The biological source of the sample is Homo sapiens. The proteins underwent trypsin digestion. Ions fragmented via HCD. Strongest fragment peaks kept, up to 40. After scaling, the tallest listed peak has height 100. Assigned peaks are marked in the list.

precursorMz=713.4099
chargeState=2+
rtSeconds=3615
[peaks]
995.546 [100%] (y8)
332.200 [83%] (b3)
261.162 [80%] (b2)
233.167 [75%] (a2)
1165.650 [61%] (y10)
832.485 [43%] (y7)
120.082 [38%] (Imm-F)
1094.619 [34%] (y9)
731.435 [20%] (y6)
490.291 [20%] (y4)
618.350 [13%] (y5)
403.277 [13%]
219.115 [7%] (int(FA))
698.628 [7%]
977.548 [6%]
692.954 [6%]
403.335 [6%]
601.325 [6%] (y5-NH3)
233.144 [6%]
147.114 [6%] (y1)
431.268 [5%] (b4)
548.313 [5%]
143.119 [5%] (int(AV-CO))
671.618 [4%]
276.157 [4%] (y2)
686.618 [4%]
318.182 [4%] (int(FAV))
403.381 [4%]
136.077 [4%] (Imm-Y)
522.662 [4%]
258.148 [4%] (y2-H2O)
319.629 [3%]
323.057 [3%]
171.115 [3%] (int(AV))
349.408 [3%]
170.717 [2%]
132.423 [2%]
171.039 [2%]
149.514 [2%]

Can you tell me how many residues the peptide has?
Number of residues: 12.

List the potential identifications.
  LFAVYTLQTLEK (0.99)